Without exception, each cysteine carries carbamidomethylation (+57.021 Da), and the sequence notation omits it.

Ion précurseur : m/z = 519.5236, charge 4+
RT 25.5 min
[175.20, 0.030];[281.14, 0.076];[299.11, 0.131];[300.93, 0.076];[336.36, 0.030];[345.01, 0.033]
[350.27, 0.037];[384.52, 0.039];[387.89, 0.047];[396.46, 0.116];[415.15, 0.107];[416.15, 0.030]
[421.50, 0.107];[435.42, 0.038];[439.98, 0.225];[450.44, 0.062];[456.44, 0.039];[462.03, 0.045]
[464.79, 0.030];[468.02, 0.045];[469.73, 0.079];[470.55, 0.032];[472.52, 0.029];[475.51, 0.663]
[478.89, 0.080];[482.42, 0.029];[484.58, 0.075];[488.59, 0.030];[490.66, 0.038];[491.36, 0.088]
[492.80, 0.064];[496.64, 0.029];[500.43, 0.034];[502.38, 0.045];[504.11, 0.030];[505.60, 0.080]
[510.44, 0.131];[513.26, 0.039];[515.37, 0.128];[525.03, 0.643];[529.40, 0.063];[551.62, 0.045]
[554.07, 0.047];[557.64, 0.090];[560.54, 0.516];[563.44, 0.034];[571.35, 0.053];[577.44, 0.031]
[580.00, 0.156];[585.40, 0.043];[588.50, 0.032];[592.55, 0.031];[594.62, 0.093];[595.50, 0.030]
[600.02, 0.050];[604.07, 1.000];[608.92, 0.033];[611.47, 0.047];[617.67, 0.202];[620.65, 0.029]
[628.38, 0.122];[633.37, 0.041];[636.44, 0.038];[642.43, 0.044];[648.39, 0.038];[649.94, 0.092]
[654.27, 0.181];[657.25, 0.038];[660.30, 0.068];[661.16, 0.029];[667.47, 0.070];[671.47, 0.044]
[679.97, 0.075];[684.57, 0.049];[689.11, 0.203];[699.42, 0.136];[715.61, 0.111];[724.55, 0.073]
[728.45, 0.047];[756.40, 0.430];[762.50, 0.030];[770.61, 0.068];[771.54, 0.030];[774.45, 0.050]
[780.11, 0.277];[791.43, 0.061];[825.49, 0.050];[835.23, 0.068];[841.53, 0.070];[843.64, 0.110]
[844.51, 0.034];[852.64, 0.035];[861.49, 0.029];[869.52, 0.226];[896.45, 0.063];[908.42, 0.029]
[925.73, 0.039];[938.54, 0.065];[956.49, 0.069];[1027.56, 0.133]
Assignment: GADREVAGLSAVASPPEHRR, probability 99%
Mods: none
Chemical formula: C86H143N31O29
Error: -0.7 ppm
Intensity explained: 50%
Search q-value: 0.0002
Observed mass: 2074.065 Da
Assignments: [(175.20, "y(1)"), (396.46, "y(6)^2"), (439.98, "y(7)^2"), (475.51, "y(8)^2"), (515.37, "precursor-18^4"), (525.03, "y(9)^2"), (560.54, "y(10)^2"), (604.07, "y(11)^2"), (628.38, "b(6)"), (649.94, "y(18)^3"), (689.11, "y(13)^2"), (699.42, "b(7)"), (715.61, "y(14)-18^2"), (756.40, "b(8)"), (791.43, "y(6)"), (869.52, "b(9)"), (956.49, "b(10)"), (1027.56, "b(11)")]

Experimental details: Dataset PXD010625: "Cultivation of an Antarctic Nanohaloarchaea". Sample conditions: run type: fraction series; organism: Candidatus Nanohaloarchaeum antarcticus with Halorubrum lacusprofundi (enrichment co-culture); material: cells (whole cell protein extract); extract: SDS-PAGE gel slice, in-gel trypsin digest; fraction: gel slice 52-95 kDa. Protease for the digest: trypsin. Acquisition was done on Orbitrap Fusion Lumos. Expect fragment mass errors of up to 0.5 m/z.